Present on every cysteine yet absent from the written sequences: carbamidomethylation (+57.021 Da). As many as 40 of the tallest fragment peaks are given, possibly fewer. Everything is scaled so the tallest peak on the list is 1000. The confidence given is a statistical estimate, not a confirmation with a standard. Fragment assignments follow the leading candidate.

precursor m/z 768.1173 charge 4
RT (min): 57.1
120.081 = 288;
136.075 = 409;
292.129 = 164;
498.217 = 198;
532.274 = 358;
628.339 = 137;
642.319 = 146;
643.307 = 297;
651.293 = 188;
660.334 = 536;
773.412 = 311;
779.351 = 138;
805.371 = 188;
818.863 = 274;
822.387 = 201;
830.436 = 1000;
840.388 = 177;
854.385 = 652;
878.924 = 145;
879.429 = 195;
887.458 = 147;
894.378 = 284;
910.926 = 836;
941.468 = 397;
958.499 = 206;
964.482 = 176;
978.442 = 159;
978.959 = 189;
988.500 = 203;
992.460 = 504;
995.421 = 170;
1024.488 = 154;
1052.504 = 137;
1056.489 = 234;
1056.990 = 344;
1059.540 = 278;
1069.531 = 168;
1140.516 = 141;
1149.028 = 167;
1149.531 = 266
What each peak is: 532.27 y4 | 660.33 y5 +Q | 773.41 y6 +L | 830.44 y7 +G | 958.50 y8 +Q | 964.48 y16²⁺ | 651.29 b5 | 779.35 b6 +Q | 894.38 b7 +D | 995.42 b8 +T | 498.22 b8²⁺ | 818.86 b13²⁺ | 854.39 b14²⁺ +A | 910.93 b15²⁺ +L | 992.46 b16²⁺ +Y | 1056.49 b17²⁺ +Q | 1149.03 b19²⁺ +QG | 642.32 y5-H2O | 643.31 y5-NH3 | 941.47 y8-NH3 | 1069.53 y9-NH3 | 1140.52 b19-NH3²⁺ | 292.13 int YQ | 120.08 immonium F | 136.08 immonium Y | 1056.99 b17²⁺ M+1 | 1149.53 b19²⁺ M+1
Best candidate: AM(+15.99)REFQDTFTQQHALYQQGLQEQQK
Est. probability: 99%
PTMs: oxidation on M2
Formula: C132H201N39O44S
Error: -0.3 ppm
Share of listed intensity explained: 79%
Bond coverage: 14 of 24
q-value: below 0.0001
Protein: Uncharacterized protein (TGME49_313380, A0A125YKB4)
Observed mass: 3068.440 Da
Order taken from the database: A1-F5, T10-H13, E22-K25

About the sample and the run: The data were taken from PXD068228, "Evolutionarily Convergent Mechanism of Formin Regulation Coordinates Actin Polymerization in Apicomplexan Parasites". The sample was taken from Toxoplasma gondii ME49. Experimental condition: strain: ME49; extract: in-gel tryptic digest. The proteins underwent trypsin digestion. Analysis was carried out on Orbitrap Eclipse.